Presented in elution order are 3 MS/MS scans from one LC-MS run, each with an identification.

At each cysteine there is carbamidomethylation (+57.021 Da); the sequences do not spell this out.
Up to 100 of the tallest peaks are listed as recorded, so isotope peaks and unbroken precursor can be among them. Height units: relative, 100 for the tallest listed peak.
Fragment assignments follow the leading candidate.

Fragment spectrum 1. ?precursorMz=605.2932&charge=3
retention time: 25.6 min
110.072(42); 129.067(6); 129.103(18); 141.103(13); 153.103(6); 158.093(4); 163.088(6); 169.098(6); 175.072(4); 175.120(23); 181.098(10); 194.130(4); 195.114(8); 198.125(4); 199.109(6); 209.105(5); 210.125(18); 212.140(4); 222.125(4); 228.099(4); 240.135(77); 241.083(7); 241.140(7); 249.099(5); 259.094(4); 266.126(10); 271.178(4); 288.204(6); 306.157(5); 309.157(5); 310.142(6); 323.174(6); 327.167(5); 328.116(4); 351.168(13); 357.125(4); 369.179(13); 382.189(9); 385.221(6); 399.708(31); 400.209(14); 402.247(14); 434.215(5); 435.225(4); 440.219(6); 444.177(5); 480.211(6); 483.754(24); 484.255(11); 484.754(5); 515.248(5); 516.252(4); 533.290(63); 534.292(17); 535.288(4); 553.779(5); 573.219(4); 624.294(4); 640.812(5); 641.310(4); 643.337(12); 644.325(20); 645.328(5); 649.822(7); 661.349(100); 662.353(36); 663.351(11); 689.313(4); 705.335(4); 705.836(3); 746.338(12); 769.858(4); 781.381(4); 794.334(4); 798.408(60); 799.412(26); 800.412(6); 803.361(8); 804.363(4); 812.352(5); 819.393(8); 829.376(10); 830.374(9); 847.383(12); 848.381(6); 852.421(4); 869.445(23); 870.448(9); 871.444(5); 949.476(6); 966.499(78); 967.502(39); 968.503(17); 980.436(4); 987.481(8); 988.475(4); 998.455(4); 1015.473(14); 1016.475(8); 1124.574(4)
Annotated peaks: 110.072 (immonium H) | 141.103 (internal-PA-CO) | 158.093 (y(1)-NH3) | 169.098 (internal-PA) | 175.072 (internal-SS) | 175.120 (y(1)) | 181.098 (internal-TP-H2O) | 199.109 (internal-TP) | 209.105 (internal-AH) | 240.135 (b(2)-H2O) | 241.083 (internal-EE-H2O) | 241.140 (b(2)-H2O iso1) | 259.094 (internal-EE) | 266.126 (internal-HQ) | 271.178 (y(2)-NH3) | 288.204 (y(2)) | 306.157 (internal-PAH) | 327.167 (internal-GTPA) | 369.179 (b(3)-H2O) | 385.221 (y(3)-NH3) | 399.708 (y(6)^2) | 400.209 (y(6)^2 iso1) | 402.247 (y(3)) | 434.215 (internal-PAHQ) | 435.225 (y(7)^2) | 483.754 (y(8)^2) | 484.255 (y(8)^2 iso1) | 484.754 (y(8)^2 iso2) | 533.290 (y(4)) | 534.292 (y(4) iso1) | 553.779 (y(10)-H2O^2) | 640.812 (y(12)-H2O^2) | 641.310 (y(12)-H2O^2 iso1) | 644.325 (y(5)-NH3) | 645.328 (y(5)-NH3 iso1) | 649.822 (y(12)^2) | 661.349 (y(5)) | 662.353 (y(5) iso1) | 663.351 (y(5) iso2) | 705.335 (y(13)-H2O^2) | 705.836 (y(13)-H2O^2 iso1) | 769.858 (y(14)-H2O^2) | 781.381 (y(6)-NH3) | 798.408 (y(6)) | 799.412 (y(6) iso1) | 800.412 (y(6) iso2) | 852.421 (y(7)-NH3) | 869.445 (y(7)) | 870.448 (y(7) iso1) | 871.444 (y(7) iso2) | 949.476 (y(8)-NH3) | 966.499 (y(8)) | 967.502 (y(8) iso1) | 968.503 (y(8) iso2) | 998.455 (b(10)-H2O) | 1124.574 (y(10))
Rank 1: (+42.01)-SKEESSGTPAHQMNLR
How sure: 99%
Modified residues: acetylation on the N-terminus
Mass error: +8.4 ppm
Measured neutral mass: 1812.858 Da

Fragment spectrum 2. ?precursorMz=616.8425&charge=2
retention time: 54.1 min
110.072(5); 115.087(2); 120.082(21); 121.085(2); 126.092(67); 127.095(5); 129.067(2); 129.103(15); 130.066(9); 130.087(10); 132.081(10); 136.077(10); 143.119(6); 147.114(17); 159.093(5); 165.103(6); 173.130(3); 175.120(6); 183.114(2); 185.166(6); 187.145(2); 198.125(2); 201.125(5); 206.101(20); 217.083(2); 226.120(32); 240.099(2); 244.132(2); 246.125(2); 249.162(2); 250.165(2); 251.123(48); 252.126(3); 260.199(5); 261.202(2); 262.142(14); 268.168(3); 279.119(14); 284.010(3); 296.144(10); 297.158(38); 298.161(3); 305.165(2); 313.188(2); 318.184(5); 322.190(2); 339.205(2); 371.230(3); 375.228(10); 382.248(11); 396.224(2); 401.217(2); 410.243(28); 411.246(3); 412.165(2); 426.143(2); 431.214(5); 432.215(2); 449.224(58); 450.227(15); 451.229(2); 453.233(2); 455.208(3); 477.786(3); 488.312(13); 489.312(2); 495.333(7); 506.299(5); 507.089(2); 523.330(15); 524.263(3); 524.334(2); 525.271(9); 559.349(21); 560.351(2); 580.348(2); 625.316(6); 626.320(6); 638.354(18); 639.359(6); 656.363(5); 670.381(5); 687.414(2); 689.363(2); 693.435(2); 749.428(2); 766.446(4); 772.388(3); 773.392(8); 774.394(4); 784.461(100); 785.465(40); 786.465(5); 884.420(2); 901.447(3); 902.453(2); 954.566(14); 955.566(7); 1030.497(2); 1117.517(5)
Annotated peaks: 120.082 (immonium F) | 121.085 (immonium F iso1) | 126.092 (immonium K(ac)-NH3) | 127.095 (immonium K(ac)-NH3 iso1) | 129.103 (y(1)-H2O) | 130.087 (y(1)-NH3) | 143.119 (immonium K(ac)) | 147.114 (y(1)) | 198.125 (internal-PQ-CO) | 226.120 (internal-PQ) | 244.132 (y(2)-H2O) | 251.123 (a(2)) | 252.126 (a(2) iso1) | 262.142 (y(2)) | 268.168 (internal-K(+42.01)P) | 279.119 (b(2)) | 297.158 (internal-PQA) | 298.161 (internal-PQA iso1) | 313.188 (internal-QAL) | 318.184 (internal-FK(+42.01)) | 375.228 (y(3)) | 396.224 (internal-K(+42.01)PQ) | 410.243 (internal-PQAL) | 411.246 (internal-PQAL iso1) | 431.214 (b(3)-H2O) | 432.215 (b(3)-H2O iso1) | 449.224 (b(3)) | 450.227 (b(3) iso1) | 451.229 (b(3) iso2) | 477.786 (y(8)^2) | 488.312 (y(4)) | 489.312 (y(4) iso1) | 523.330 (internal-PQALL) | 524.334 (internal-PQALL iso1) | 559.349 (y(5)) | 560.351 (y(5) iso1) | 638.354 (internal-PQALLD) | 639.359 (internal-PQALLD iso1) | 670.381 (y(6)-NH3) | 687.414 (y(6)) | 766.446 (y(7)-H2O) | 784.461 (y(7)) | 785.465 (y(7) iso1) | 786.465 (y(7) iso2) | 954.566 (y(8)) | 955.566 (y(8) iso1)
Rank 1: MFK(+42.01)PQALLDK
How sure: 99%
Modified residues: acetylation on K3
Mass error: +5.6 ppm
Measured neutral mass: 1231.670 Da

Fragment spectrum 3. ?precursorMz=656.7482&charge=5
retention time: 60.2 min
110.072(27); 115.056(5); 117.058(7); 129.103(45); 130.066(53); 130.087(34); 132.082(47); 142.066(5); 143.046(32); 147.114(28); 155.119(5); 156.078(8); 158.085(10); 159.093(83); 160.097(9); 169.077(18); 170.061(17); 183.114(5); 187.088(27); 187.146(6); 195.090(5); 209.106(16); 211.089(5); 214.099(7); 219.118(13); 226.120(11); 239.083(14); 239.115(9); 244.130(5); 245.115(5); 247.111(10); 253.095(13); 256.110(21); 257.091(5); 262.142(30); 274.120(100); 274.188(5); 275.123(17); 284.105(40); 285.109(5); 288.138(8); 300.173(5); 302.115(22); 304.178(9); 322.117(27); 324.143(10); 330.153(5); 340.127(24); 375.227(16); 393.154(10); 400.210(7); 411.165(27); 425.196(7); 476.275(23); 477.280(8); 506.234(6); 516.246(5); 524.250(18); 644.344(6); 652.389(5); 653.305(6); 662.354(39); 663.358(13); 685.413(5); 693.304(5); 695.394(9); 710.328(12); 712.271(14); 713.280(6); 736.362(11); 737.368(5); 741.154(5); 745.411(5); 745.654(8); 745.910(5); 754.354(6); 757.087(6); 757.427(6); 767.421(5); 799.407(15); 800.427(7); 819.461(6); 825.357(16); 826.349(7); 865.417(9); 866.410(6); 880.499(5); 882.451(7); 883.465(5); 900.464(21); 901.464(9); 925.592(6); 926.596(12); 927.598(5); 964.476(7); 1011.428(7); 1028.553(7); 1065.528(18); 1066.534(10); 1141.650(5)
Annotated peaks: 110.072 (immonium H) | 129.103 (y(1)-H2O) | 130.087 (y(1)-NH3) | 147.114 (y(1)) | 159.093 (immonium W) | 160.097 (immonium W iso1) | 209.106 (internal-HA) | 239.115 (internal-TH) | 244.130 (y(2)-H2O) | 245.115 (y(2)-NH3) | 253.095 (internal-DH) | 262.142 (y(2)) | 274.120 (a(2)) | 275.123 (a(2) iso1) | 284.105 (b(2)-H2O) | 285.109 (b(2)-H2O iso1) | 288.138 (internal-TW) | 300.173 (internal-LW) | 302.115 (b(2)) | 322.117 (internal-SDH-H2O) | 340.127 (internal-SDH) | 375.227 (y(3)) | 400.210 (y(6)^2) | 411.165 (internal-SDHA) | 425.196 (internal-THW) | 476.275 (y(4)) | 477.280 (y(4) iso1) | 516.246 (internal-WTLD) | 644.344 (y(5)-H2O) | 662.354 (y(5)) | 663.358 (y(5) iso1) | 712.271 (b(6)) | 713.280 (b(6) iso1) | 799.407 (y(6)) | 825.357 (b(7)) | 880.499 (y(20)^3) | 882.451 (y(7)-H2O) | 900.464 (y(7)) | 901.464 (y(7) iso1) | 1028.553 (y(8)) | 1141.650 (y(9))
Rank 1: DWSDHALWWEKKRTWLLKTHWTLDK
How sure: 99%
Modified residues: none
Mass error: +8.2 ppm
Measured neutral mass: 3278.705 Da

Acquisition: This one is from Homo sapiens. Peptides were produced with trypsin as the protease. Ions fragmented via HCD.